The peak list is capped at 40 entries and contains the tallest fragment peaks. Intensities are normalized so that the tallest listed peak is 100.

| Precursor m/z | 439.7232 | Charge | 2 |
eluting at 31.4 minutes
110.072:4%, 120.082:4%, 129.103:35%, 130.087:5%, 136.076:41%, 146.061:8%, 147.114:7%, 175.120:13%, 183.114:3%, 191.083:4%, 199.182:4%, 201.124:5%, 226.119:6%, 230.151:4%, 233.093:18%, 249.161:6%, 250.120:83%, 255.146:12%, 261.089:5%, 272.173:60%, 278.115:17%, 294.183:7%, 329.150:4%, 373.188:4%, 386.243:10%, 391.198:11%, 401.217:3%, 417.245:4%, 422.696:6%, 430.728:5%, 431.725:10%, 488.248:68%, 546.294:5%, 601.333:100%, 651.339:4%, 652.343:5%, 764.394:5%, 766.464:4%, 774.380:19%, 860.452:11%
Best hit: NYLSQ[Deamidated]PR
Certainty: almost certain
Mods: deamidation on Q5 | Chemical formula: C38H59N11O13 | Calculated mass: 877.4294 Da | Intensity explained: 69% | Cleavages seen: 6 of 6 | Protein: V-type proton ATPase subunit B, brain isoform (ATP6V1B2, P21281) | Residues: 38-44 | Taxon: Homo sapiens | Measured neutral mass: 877.432 Da
Fragment assignments:
ion	m/z
y1	175.120
y2	272.173
y3	401.217
y4	488.248
y5	601.333
y6	764.394
b2	278.115
b3	391.198
y2-17	255.146
b2-17	261.089
b3-18	373.188
a2	250.120
int(LS-18)	183.114
int(LS)	201.124
Y immonium	136.076

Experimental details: The sample derives from Homo sapiens. Digestion of the proteins employed trypsin. Fragmentation by HCD.